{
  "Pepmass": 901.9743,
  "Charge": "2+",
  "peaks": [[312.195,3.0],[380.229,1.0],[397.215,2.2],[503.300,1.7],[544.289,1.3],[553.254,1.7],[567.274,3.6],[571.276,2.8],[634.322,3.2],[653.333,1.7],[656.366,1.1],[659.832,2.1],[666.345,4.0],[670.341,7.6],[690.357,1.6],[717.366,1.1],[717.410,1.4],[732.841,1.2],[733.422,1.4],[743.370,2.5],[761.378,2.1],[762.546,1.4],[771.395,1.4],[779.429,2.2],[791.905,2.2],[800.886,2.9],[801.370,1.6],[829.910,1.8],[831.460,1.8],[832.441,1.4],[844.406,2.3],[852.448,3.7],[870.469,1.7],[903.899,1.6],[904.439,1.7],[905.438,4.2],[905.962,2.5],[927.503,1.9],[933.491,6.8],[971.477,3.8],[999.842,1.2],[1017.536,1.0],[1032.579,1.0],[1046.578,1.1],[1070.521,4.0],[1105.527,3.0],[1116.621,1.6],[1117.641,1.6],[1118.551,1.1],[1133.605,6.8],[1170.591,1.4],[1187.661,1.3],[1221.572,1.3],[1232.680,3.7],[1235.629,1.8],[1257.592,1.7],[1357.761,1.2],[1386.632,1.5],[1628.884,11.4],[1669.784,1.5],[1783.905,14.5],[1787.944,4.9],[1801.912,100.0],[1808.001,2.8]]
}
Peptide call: SSPADLVTVTDQK(hib)VEK (30%); alternatively SSPADLVTVTDQKVEK(hib) (10%)
These differ only in where the modification sits.
Ions assigned (first sequence): 553.254 is b6-H2O, 571.276 is b6, 670.341 is b7, 717.410 is y5, 771.395 is b8, 832.441 is y6, 852.448 is b9-H2O, 870.469 is b9, 933.491 is y7, 1133.605 is y9, 1232.680 is y10, 1628.884 is y14

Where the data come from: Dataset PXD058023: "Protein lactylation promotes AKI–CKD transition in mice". Source organism: Mus musculus. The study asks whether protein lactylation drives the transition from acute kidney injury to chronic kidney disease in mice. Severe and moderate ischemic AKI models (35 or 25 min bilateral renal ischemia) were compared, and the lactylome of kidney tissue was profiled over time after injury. Recorded for this sample: material: kidney. Proteins were subjected to digestion with trypsin. Instrument: timsTOF Pro. Where isotope peaks gave a fragment's charge, it was converted to its singly charged m/z.